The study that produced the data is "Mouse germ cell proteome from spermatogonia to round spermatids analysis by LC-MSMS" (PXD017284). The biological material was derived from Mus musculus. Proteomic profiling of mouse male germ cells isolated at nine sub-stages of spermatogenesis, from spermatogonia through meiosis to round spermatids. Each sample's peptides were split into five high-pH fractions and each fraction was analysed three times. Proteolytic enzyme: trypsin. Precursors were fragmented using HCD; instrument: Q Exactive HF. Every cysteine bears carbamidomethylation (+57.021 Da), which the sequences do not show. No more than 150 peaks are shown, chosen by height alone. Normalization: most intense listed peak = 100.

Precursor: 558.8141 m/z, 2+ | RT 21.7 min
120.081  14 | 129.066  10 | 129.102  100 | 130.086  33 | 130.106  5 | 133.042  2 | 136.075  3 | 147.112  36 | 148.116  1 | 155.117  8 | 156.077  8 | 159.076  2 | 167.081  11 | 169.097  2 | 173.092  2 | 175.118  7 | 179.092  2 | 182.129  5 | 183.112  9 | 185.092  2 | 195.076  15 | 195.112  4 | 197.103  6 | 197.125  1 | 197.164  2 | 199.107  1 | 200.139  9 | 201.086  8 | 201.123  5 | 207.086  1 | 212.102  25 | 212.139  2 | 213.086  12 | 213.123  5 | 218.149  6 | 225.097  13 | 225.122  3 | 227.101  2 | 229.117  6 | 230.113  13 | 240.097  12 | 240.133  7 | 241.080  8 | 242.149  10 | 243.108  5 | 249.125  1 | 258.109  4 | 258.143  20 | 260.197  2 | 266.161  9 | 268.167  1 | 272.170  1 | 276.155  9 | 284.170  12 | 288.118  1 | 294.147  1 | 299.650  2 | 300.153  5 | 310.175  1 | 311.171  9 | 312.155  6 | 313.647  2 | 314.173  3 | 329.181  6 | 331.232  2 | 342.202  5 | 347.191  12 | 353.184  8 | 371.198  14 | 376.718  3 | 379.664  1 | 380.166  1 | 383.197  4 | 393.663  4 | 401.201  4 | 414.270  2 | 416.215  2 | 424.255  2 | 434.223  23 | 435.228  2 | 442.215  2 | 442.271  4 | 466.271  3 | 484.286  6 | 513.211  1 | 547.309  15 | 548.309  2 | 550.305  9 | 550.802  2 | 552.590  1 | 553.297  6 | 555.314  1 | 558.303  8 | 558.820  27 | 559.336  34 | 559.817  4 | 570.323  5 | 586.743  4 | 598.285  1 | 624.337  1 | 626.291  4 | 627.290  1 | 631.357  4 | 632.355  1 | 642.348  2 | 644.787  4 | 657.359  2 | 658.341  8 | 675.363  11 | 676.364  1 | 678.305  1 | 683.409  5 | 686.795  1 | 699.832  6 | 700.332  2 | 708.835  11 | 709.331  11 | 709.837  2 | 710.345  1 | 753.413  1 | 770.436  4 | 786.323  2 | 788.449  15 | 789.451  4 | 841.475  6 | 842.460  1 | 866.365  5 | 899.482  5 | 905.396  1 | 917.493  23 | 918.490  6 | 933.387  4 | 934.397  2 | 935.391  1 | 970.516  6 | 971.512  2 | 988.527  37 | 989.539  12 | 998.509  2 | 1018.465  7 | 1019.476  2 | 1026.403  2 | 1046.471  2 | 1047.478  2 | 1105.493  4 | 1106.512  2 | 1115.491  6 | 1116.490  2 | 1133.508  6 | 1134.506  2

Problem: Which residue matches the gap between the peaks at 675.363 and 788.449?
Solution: Between the peaks lies a gap of 113.086, matching leucine or isoleucine (L/I), for which the residue mass is 113.084.

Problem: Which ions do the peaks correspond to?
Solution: 129.102 is y1-18, 130.086 is y1-17, 130.106 is y1-18 13C, 147.112 is y1, 148.116 is y1 13C, 159.076 is int(SA), 173.092 is int(AE-28), 182.129 is b2-18, 183.112 is b2-17, 200.139 is b2, 201.086 is int(AE), 201.123 is int(LS), 242.149 is int(LQ), 258.143 is y2-18, 276.155 is y2, 288.118 is int(SAE), 311.171 is b3-18, 312.155 is b3-17, 314.173 is int(AEL), 329.181 is b3, 347.191 is y3, 376.718 is b7-18(2+), 401.201 is int(LSAE), 416.215 is y4-18, 424.255 is b4-18, 434.223 is y4, 435.228 is y4 13C, 547.309 is y5, 548.309 is y5 13C, 550.305 is prec-17(2+), 550.802 is prec-17(2+) 13C, 553.297 is b5-17, 570.323 is b5, 657.359 is y6-18, 658.341 is y6-17, 675.363 is y6, 676.364 is y6 13C, 683.409 is b6, 753.413 is b7-17, 770.436 is b7, 788.449 is y7, 789.451 is y7 13C, 841.475 is b8, 899.482 is y8-18, 917.493 is y8, 918.490 is y8 13C, 970.516 is b9, 971.512 is b9 13C, 988.527 is y9, 989.539 is y9 13C

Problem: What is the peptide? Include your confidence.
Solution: KAELQLSAEK (99%)

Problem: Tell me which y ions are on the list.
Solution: y1, y2, y3, y4, y5, y6, y7, y8 and y9.